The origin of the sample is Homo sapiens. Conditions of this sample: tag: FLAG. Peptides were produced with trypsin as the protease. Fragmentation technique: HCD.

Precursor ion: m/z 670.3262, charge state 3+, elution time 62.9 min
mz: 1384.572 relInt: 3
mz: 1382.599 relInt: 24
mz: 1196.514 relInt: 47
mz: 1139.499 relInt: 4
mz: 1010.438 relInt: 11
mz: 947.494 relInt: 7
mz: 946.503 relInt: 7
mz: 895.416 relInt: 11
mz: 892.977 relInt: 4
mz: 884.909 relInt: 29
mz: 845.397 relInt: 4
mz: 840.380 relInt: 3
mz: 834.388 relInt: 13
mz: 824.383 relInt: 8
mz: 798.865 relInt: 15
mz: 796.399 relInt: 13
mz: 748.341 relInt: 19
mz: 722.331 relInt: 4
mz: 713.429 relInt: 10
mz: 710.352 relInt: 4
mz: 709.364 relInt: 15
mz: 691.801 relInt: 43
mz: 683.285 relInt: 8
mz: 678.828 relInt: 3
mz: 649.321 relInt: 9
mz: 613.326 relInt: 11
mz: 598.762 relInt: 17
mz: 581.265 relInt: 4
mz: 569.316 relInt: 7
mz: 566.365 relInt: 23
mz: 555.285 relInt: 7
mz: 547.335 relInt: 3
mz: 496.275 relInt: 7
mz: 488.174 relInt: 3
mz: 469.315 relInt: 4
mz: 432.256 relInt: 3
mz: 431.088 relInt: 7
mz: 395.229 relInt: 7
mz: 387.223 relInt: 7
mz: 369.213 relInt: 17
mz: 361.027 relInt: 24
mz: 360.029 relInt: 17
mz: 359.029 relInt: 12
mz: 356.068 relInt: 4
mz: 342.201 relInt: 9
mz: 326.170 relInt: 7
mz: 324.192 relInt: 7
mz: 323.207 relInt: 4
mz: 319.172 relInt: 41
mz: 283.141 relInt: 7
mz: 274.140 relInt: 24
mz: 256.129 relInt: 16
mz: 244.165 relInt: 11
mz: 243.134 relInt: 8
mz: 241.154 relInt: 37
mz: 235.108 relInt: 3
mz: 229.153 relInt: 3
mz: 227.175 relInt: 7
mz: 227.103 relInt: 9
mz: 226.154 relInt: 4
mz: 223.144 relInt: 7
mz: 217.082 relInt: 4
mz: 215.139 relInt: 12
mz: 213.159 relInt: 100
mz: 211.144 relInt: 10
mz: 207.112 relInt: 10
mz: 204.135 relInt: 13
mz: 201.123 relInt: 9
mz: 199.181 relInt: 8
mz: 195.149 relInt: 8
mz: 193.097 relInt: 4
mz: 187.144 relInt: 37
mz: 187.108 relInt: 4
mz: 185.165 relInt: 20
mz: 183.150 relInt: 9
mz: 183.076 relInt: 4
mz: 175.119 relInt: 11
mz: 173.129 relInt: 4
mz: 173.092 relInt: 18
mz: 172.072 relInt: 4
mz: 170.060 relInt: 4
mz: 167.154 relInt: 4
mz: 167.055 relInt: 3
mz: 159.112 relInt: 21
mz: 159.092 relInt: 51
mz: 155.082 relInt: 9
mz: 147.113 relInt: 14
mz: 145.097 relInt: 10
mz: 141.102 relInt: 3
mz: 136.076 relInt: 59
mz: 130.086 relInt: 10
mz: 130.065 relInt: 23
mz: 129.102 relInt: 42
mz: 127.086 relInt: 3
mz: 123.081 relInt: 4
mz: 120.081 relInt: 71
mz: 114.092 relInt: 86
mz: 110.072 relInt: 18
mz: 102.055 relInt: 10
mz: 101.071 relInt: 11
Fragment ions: {"175.119": "y_1 +R", "319.172": "y_3 +GS", "581.265": "y_5 +FD", "709.364": "y_6 +K", "824.383": "y_7 +D", "895.416": "y_8 +A", "1010.438": "y_9 +D", "1139.499": "y_10 +E", "1196.514": "y_11 +G", "598.762": "y_11^2", "1382.599": "y_12 +W", "691.801": "y_12^2", "748.341": "y_13^2 +L", "798.865": "y_14^2 +T", "834.388": "y_15^2 +A", "884.909": "y_16^2 +T", "241.154": "b_2 +[Acetyl]-VV", "342.201": "b_3 +T", "683.285": "y_12-17^2", "223.144": "b_2-18", "324.192": "b_3-18", "395.229": "b_4-18", "496.275": "b_5-18", "114.092": "a_1", "213.159": "a_2", "145.097": "int TA-28", "155.082": "int TA-18", "173.092": "int TA", "173.129": "int VT-28", "187.144": "int TL-28", "201.123": "int VT", "215.139": "int TL", "256.129": "int TAT-18", "274.140": "int TAT", "387.223": "int TATL", "488.174": "int WGED", "102.055": "imm(E)", "120.081": "imm(F)", "159.092": "imm(W)"}
Proposed sequence: [Acetyl]-VVTATLWGEDADKFDGSR
Posterior probability: 0.99
Runners-up: nothing close
Mods: acetylation on the N-terminus
Elemental formula: C88H133N23O31
Monoisotopic mass: 2007.9538 Da
Backbone bonds with an ion: 14 of 17
Protein match: Replication protein A 70 kDa DNA-binding subunit (RPA1, P27694)
Species: Homo sapiens
Order taken from the database: V1-V2, F14-D15, G16-S17